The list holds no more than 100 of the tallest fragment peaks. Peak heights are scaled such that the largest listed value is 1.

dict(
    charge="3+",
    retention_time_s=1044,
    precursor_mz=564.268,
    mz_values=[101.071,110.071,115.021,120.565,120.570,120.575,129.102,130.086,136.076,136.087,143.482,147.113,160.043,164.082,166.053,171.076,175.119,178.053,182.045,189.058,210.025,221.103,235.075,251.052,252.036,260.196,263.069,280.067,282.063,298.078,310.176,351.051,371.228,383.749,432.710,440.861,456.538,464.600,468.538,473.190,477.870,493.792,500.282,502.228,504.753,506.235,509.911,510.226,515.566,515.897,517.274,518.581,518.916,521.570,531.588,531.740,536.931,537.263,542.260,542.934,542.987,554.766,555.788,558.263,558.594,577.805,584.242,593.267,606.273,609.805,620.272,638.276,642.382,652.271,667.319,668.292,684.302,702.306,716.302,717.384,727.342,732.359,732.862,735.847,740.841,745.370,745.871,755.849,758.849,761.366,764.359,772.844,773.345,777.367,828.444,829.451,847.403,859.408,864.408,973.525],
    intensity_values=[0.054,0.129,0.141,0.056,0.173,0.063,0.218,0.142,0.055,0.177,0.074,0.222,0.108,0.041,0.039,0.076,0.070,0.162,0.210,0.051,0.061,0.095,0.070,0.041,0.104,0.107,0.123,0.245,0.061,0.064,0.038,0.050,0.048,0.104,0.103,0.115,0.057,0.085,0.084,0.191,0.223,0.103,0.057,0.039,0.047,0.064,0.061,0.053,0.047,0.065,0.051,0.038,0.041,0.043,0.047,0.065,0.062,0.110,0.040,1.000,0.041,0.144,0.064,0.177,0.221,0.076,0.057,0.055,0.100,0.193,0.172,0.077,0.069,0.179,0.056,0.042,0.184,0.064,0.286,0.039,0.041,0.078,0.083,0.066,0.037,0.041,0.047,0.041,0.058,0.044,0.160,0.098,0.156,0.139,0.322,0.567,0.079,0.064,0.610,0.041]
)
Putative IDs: {"(+26)-HGHDFNREM(ox)HQLK": "80%"}
Neutral mass: 1689.782 Da
Fragment ions:
ion	m/z
immonium Q	101.071
immonium H	110.071
y1-H2O	129.102
y1-NH3	130.086
a1	136.087
y1	147.113
b1	164.082
b2	221.103
y2	260.196
y3-NH3	371.228
b4	473.190
y12^3	509.911
b8^2	510.226
parent-CH4SO^3	542.934
parent-H2O^3	558.263
parent-NH3^3	558.594
y9-CH4SO^2	577.805
y9^2	609.805
b10^2	652.271
y10^2	667.319
b11^2	716.302
y11-NH3^2	727.342
y12-CH4SO^2	732.359
y12-CH4SO^2 M+1	732.862
y11^2	735.847
y12-NH3^2	755.849
y12^2	764.359
b12^2	772.844
b12^2 M+1	773.345

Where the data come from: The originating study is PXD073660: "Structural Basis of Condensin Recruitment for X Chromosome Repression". Species of origin: Caenorhabditis elegans. The study asks how the C. elegans dosage compensation condensin IDC is recruited to the X chromosomes and identifies SDC-3 as an adaptor binding the DPY-27 elbow. Purified recombinant condensin IDC subcomplexes and SDC-3 fragments were cross-linked with BS3 and analysed by cross-linking mass spectrometry to support cryo-EM structural modelling. The sample: treatment: BS3 cross-linking; dose: 0.5 mM BS3; extract: in-gel trypsin digest of cross-linked bands. The protein sample was treated with trypsin for digestion. The instrument in this experiment was Orbitrap Ascend.